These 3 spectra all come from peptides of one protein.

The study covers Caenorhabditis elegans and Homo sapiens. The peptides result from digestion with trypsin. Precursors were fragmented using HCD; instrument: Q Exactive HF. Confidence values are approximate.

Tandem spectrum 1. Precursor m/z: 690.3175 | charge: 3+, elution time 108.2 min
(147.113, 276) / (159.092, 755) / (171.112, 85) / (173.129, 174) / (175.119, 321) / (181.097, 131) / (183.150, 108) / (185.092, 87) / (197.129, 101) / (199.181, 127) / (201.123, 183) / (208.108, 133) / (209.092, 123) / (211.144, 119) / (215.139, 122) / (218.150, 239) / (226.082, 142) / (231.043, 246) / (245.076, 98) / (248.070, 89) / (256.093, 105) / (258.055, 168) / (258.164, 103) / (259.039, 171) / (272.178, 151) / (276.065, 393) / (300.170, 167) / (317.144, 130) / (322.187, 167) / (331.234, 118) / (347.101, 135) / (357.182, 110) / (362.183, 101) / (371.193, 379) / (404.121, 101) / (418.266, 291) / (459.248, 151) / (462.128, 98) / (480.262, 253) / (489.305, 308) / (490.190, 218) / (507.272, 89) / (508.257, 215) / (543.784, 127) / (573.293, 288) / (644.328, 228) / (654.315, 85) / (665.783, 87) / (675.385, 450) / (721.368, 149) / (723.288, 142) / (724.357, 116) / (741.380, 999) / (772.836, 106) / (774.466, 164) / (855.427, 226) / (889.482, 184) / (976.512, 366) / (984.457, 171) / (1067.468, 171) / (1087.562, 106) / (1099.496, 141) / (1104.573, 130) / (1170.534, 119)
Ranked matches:
- QPLWVDC[+57.0215]ADENPANHFR: 0.99
Peak annotations: y1 at 175.119, y2 at 322.187, y3 at 459.248, y4 at 573.293, y5 at 644.328, y6 at 741.380, y6^2 at 371.193, y7 at 855.427, y8 at 984.457, y9 at 1099.496, y10 at 1170.534, y11^2 at 665.783, y12^2 at 723.288, y13^2 at 772.836, y6-NH3 at 724.357, b2-H2O at 208.108, b2-NH3 at 209.092, b4-H2O at 507.272, b4-NH3 at 508.257, b6-H2O at 721.368, b9-H2O at 1067.468, internal PL-CO at 183.150, internal PL at 211.144, internal DE at 245.076, internal DC[+57.0215]-CO at 248.070, internal LW-CO at 272.178, internal DC[+57.0215] at 276.065, internal LW at 300.170, internal DC[+57.0215]A at 347.101, internal DC[+57.0215]AD at 462.128, Imm-W at 159.092

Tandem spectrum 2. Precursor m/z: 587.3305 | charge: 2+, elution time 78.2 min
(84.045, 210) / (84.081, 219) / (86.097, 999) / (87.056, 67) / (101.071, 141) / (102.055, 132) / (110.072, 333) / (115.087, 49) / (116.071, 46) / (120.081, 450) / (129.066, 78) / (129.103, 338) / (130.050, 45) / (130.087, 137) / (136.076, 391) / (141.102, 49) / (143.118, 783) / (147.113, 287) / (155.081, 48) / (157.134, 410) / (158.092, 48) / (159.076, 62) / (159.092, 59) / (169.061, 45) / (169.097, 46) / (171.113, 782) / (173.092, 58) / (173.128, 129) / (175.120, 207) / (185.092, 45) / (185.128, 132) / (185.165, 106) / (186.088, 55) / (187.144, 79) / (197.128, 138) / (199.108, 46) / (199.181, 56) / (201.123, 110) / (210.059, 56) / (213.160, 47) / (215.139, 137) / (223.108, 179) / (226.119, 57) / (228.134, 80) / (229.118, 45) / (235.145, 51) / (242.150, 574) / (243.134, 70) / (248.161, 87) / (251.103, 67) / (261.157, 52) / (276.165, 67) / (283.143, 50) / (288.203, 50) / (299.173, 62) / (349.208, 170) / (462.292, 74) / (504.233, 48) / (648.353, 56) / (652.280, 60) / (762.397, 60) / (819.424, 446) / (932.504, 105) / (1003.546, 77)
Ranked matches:
- GIAIGNGELTTK: 0.99
Peak annotations: y1 at 147.113, y2 at 248.161, y3 at 349.208, y4 at 462.292, y6 at 648.353, y7 at 762.397, y8 at 819.424, y9 at 932.504, y10 at 1003.546, b2 at 171.113, b3 at 242.150, y1-H2O at 129.103, y1-NH3 at 130.087, a2 at 143.118, internal IA-CO at 157.134, internal IA at 185.128, internal LT-CO at 187.144, internal LT-H2O at 197.128, internal LT at 215.139, internal EL at 243.134, Imm-E-H2O at 84.045, Imm-K-NH3 at 84.081, Imm-L/I at 86.097, Imm-N at 87.056, Imm-E at 102.055

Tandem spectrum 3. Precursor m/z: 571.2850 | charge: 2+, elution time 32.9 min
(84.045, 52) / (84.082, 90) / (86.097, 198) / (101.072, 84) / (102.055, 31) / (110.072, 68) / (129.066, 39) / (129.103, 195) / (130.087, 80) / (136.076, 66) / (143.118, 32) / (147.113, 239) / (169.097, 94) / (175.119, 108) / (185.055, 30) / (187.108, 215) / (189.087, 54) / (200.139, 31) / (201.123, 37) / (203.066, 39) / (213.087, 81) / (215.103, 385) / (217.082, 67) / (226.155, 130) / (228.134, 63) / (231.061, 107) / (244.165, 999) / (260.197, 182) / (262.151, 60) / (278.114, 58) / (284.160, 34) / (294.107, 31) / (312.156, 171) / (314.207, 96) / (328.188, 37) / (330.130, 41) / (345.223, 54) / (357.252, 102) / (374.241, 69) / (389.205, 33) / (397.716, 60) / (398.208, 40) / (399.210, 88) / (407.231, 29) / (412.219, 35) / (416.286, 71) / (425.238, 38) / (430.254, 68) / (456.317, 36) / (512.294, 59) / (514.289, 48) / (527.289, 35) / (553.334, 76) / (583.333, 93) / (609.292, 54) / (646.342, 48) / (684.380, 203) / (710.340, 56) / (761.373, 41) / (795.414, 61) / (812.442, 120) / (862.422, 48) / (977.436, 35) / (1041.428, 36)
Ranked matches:
- DDVQTAIHSR: 0.99
Peak annotations: y1 at 175.119, y2 at 262.151, y3 at 399.210, y4 at 512.294, y5 at 583.333, y6 at 684.380, y7 at 812.442, b2 at 231.061, b3 at 330.130, y7-NH3 at 795.414, y7-H2O^2 at 397.716, y7-NH3^2 at 398.208, a2 at 203.066, Imm-Q-NH3 at 84.045, Imm-L/I at 86.097, Imm-Q at 101.072, Imm-H at 110.072

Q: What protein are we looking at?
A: Carboxypeptidase (CELE_Y16B4A.2, K8ESM2, Caenorhabditis elegans).